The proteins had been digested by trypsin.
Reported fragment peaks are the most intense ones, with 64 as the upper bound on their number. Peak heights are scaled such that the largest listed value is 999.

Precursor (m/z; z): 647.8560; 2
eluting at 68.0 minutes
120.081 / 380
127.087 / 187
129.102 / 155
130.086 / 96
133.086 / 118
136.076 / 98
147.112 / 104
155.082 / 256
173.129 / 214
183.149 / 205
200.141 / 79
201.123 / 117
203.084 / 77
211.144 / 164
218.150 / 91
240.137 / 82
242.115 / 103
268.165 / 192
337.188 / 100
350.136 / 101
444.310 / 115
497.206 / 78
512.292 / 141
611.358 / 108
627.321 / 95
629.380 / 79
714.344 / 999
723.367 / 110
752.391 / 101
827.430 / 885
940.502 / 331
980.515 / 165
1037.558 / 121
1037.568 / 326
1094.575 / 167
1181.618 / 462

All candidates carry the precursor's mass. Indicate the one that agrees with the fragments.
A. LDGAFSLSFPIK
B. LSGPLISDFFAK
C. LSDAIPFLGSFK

Answer: B
The counts of b and y ions that match are 2 for A, 11 for B and 4 for C.

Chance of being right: 99%
Annotation: 147.112 -> y(1), 218.150 -> y(2), 512.292 -> y(4), 627.321 -> y(5), 714.344 -> y(6), 827.430 -> y(7), 940.502 -> y(8), 1037.568 -> y(9), 1094.575 -> y(10), 1181.618 -> y(11), 201.123 -> b(2), 129.102 -> y(1)-H2O, 130.086 -> y(1)-NH3, 240.137 -> b(3)-H2O, 337.188 -> b(4)-H2O, 173.129 -> a(2), 127.087 -> internal-GP-CO, 155.082 -> internal-GP, 183.149 -> internal-PL-CO, 211.144 -> internal-PL, 242.115 -> internal-SGP, 268.165 -> internal-GPL, 350.136 -> internal-SDF, 497.206 -> internal-SDFF, 120.081 -> Imm-F